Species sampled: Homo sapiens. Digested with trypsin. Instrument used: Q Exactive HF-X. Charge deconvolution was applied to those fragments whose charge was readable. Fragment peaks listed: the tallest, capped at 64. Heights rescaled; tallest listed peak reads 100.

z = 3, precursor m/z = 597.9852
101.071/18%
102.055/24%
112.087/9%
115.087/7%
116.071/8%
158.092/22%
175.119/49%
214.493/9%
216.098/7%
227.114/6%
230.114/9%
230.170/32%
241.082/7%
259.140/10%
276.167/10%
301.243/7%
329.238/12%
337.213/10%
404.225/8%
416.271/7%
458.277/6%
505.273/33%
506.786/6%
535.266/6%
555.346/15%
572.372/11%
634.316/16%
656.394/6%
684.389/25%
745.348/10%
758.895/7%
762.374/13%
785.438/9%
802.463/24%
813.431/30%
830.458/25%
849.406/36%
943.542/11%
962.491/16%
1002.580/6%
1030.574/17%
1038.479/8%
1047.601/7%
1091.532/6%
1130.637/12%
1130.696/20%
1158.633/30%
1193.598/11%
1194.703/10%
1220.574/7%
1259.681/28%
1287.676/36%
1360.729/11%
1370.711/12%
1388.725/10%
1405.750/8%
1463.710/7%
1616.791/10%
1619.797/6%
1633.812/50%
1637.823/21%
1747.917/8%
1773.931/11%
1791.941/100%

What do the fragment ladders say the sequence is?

Given a precursor m/z of 597.9852 and a charge of 3+, the neutral mass equals 1790.934 Da.

y series, read from the C-terminus, starting from water plus a proton (19.018):
y1 175.119: +156.101 = R
y2 276.167: +101.048 = T
y3 404.225: +128.058 = Q
y4 505.273: +101.048 = T
y5 634.316: +129.043 = E
y6 762.374: +128.058 = Q
y7 849.406: +87.032 = S
y8 962.491: +113.085 = L/I
y9 1091.532: +129.041 = E
y10 1220.574: +129.042 = E
y12 1463.710: +243.136 = a gap that may be R + S (this step gives no order)
What is left from the last y ion to MH+: 328.23 = V with the terminal +229.16

With a proton (1.007) as the starting point, the b ladder from the N-terminus reads:
b1 329.238: +328.231 = V with the terminal +229.16
b2 416.271: +87.033 = S
b3 572.372: +156.101 = R
b5 830.458: +258.086 = a gap consistent with E + E
b6 943.542: +113.084 = L/I
b7 1030.574: +87.032 = S
b8 1158.633: +128.059 = Q
b9 1287.676: +129.043 = E
b10 1388.725: +101.049 = T
Last b ion to MH+ minus water: 385.21 = an unassigned stretch

The matched peptide reads (+229.16)-VSREELSQETQTR and has a calculated mass of 1790.933 Da. Note that the steps do not separate L from I.

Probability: 0.99
Peak identities: {"1791.941": "parent+", "175.119": "y_1+", "1287.676": "b_9+", "849.406": "y_7+", "505.273": "y_4+", "230.170": "tag ion", "1158.633": "b_8+", "813.431": "b_5-NH3+", "1259.681": "a_9+", "830.458": "b_5+", "684.389": "b_4-NH3+", "802.463": "a_5+", "102.055": "immonium E", "158.092": "y_1-NH3+", "101.071": "immonium Q", "1030.574": "b_7+", "634.316": "y_5+", "962.491": "y_8+", "555.346": "b_3-NH3+", "762.374": "y_6+", "1370.711": "b_10-H2O+", "329.238": "b_1+", "1130.637": "a_8+", "943.542": "b_6+", "572.372": "b_3+", "1360.729": "a_10+", "259.140": "y_2-NH3+", "1388.725": "b_10+", "745.348": "y_6-NH3+", "276.167": "y_2+", "112.087": "immonium R-NH3", "230.114": "TQ internal", "404.225": "y_3+", "216.098": "SQ internal", "1463.710": "y_12+", "1220.574": "y_10+", "416.271": "b_2+", "301.243": "a_1+", "758.895": "b_11++", "506.786": "b_7-H2O++", "1002.580": "a_7+", "1091.532": "y_9+"}